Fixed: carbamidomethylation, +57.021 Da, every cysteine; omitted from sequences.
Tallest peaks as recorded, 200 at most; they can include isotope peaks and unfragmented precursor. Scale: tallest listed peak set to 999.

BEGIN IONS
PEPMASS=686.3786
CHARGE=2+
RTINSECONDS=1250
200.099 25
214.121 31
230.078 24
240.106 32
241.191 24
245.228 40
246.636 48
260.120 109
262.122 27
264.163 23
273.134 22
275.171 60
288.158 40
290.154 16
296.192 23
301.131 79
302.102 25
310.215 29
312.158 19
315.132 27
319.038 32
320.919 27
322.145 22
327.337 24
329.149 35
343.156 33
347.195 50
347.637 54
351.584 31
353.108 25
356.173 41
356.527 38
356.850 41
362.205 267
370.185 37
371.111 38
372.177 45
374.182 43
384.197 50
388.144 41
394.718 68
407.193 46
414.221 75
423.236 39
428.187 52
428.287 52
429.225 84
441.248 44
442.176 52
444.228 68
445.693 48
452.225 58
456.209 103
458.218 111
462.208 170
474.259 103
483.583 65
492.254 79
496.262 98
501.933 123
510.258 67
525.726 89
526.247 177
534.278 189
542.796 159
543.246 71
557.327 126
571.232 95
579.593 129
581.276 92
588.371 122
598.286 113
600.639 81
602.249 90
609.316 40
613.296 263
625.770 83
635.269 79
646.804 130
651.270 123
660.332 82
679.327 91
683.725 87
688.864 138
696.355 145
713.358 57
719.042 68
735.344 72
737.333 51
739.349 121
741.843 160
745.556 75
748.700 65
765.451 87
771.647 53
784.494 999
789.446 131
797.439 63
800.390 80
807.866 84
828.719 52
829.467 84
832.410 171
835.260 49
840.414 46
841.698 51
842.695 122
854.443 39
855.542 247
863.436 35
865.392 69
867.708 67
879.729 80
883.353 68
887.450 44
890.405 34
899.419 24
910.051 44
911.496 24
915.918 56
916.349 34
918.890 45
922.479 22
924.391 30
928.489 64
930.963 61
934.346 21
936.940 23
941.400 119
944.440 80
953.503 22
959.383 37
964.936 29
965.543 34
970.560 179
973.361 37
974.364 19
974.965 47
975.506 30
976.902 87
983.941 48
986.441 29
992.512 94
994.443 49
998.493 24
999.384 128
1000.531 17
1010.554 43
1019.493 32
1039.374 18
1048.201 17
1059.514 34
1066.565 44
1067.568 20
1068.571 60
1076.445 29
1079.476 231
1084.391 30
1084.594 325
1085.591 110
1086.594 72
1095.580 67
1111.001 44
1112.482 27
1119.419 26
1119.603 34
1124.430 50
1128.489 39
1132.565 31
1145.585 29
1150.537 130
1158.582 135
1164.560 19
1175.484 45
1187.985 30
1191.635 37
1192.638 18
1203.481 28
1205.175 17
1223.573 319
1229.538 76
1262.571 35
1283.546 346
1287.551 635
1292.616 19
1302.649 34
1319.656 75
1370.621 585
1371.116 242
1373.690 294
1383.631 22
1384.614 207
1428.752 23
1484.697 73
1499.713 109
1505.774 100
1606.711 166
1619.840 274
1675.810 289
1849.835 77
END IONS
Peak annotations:
784.494,y7
1084.594,y10
362.205,y3
855.542,y8
970.560,y9
542.796,y10(2+)
588.371,y5
1085.591,y10 M+1
571.232,b6-NH3
1086.594,y10 M+2
275.171,y2
1010.554,b10
288.158,b3
Proposed sequence: SSINDAPVLISQK (99%)
Modified residues: none; Calculated mass: 1370.7405 Da; Mass error: +1.5 ppm; Share of listed intensity explained: 16%; Backbone bonds with an ion: 7 of 12; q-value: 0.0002; Source protein: Complement component C9 (C9, P02748); Position in protein: 460-472; Species: Homo sapiens; Precursor neutral mass: 1370.743 Da; Specificity: one end was not made by the enzyme

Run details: The biological source of the sample is Homo sapiens. Proteins were proteolysed with trypsin. The spectra were recorded on maXis.